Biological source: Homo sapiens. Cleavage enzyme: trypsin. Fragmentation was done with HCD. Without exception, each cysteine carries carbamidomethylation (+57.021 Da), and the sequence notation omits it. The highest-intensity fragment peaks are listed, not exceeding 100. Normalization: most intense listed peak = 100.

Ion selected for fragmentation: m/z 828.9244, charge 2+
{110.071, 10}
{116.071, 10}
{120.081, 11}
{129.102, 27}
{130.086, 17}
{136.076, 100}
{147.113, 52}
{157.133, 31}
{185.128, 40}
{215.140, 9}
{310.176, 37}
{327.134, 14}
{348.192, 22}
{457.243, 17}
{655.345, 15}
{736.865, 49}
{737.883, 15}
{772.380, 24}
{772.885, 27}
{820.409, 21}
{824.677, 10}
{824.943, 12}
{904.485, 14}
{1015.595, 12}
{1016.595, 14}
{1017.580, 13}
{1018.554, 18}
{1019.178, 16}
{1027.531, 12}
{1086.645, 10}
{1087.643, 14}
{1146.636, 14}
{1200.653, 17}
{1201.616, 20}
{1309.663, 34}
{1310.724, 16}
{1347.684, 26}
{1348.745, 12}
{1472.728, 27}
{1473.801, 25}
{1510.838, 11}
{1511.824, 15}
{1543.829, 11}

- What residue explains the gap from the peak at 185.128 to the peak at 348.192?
  They sit 163.064 apart, and that matches tyrosine (Y) (residue mass 163.063).

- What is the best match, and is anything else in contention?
  LAYYEIRYQFYK - 99%

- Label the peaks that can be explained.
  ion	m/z
y1 +K	147.113
y2 +Y	310.176
y3 +F	457.243
y6 +RYQ	904.485
y9 +YEI	1309.663
y9 2+	655.345
y10 +Y	1472.728
y10 2+	736.865
y11 2+ +A	772.380
b2 +LA	185.128
b3 +Y	348.192
b10	1347.684
y1-H2O	129.102
y1-NH3	130.086
a2	157.133
precursor-NH3 2+	820.409
int(YY)	327.134
immonium F	120.081
immonium Y	136.076
y11 2+ isotope	772.885

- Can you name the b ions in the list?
  b2, b3 and b10.

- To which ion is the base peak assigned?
  m/z 136.076 is identified as immonium Y, representing the immonium ion of tyrosine.

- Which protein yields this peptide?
  Intermembrane lipid transfer protein VPS13C (VPS13C, Q709C8), residues 3382 to 3393.